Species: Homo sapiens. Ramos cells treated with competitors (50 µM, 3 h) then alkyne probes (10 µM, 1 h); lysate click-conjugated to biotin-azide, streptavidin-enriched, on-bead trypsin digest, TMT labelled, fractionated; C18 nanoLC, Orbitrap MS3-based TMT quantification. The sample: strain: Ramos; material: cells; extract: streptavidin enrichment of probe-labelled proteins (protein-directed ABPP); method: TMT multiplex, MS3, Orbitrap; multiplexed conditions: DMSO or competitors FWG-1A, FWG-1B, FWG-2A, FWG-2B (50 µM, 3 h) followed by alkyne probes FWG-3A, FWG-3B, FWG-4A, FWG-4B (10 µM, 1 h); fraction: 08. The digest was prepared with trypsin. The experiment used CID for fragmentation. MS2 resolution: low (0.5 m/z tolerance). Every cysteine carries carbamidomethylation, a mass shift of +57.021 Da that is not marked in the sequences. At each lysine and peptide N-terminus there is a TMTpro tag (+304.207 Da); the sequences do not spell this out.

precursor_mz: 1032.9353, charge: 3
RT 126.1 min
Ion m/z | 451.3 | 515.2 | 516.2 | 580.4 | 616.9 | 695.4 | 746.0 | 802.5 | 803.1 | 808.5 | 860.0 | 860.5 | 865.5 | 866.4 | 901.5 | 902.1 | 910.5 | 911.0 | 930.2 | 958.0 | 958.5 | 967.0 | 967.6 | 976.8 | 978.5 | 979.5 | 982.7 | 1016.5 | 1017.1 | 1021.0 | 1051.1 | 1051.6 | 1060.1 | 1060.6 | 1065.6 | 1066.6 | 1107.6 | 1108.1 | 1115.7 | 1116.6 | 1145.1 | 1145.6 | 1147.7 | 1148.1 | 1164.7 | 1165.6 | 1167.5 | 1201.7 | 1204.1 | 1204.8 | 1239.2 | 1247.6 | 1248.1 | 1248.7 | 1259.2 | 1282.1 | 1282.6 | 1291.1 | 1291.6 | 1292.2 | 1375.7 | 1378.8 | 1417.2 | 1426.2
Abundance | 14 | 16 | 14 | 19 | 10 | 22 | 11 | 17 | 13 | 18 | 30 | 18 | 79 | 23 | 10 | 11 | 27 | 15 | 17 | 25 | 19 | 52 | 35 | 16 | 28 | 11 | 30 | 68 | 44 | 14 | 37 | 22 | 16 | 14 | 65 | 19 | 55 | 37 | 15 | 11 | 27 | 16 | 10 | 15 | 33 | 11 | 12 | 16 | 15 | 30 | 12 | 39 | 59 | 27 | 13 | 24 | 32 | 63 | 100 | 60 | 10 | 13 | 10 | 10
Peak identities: 451.3 = y1, 580.4 = y2, 616.9 = b6++, 695.4 = y3, 746.0 = b9++, 802.5 = b10++, 808.5 = y4, 860.0 = b11++, 865.5 = y5, 866.4 = y5 isotope, 901.5 = b12-H2O++, 910.5 = b12++, 958.0 = b13-H2O++, 967.0 = b13++, 978.5 = y6, 979.5 = y6 isotope, 982.7 = y16++, 1016.5 = b14++, 1051.1 = b15-H2O++, 1060.1 = b15++, 1065.6 = y7, 1066.6 = y7 isotope, 1107.6 = b16-H2O++, 1115.7 = b5-H2O, 1116.6 = b5-H2O isotope, 1145.1 = b17++, 1147.7 = y8-NH3, 1164.7 = y8, 1165.6 = y8 isotope, 1201.7 = b18++, 1204.8 = a6, 1259.2 = b19++, 1378.8 = y10
Top candidate: GKPEIVGSNLDTLVSIGLDEK
Confidence: 99%
Modified residues: only the fixed ones
Calculated monoisotopic mass: 3095.7900 Da
Mass error: -1.9 ppm
Protein: Condensin complex subunit 1 (NCAPD2, Q15021)
Protein positions: 784-804
Species: Homo sapiens
Residues whose order the peaks leave open: G1-I5, G7-N9